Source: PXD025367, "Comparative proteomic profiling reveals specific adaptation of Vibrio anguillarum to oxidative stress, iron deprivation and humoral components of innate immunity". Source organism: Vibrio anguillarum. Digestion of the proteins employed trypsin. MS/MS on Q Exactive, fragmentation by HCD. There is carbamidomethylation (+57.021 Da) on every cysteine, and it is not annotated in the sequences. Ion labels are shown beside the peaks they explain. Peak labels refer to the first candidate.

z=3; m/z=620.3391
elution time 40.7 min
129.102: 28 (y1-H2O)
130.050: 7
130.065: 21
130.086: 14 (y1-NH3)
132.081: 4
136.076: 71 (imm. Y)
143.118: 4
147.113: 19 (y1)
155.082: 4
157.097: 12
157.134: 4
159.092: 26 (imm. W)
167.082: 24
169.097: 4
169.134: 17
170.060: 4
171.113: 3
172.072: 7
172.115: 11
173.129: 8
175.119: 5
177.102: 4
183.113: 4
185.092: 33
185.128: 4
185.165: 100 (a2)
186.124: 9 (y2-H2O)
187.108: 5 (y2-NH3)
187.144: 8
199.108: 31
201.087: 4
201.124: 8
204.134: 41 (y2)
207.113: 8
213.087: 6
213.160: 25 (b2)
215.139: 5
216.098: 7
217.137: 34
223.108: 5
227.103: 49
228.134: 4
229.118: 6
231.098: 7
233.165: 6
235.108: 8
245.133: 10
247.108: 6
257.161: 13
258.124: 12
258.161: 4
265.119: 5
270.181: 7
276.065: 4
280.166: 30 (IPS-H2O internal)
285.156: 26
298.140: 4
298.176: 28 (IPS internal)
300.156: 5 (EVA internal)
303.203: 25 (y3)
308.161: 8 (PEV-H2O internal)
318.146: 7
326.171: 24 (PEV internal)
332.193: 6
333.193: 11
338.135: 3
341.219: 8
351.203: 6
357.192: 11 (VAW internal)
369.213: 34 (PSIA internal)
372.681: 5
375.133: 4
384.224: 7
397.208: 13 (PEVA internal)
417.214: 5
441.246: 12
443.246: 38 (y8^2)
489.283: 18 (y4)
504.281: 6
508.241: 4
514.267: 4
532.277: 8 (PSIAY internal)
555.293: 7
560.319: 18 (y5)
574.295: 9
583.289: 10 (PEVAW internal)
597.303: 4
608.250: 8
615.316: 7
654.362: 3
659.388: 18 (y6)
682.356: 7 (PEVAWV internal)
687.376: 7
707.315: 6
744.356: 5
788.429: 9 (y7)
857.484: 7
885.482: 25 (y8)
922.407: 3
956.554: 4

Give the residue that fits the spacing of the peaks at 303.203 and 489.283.
With a residue mass of 186.079, tryptophan (W) matches the gap of 186.080.

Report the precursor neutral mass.
1857.995 Da, calculated as (m/z − 1.00728) × 3.

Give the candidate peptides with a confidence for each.
#1 VIPSIAYTEPEVAWVGK [0.99]

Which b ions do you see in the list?
b2.

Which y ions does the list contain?
y1, y2, y3, y4, y5, y6, y7 and y8.

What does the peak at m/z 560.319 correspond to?
You are looking at y5 at m/z 560.319, which corresponds to the last 5 residues (AWVGK), charge 1+.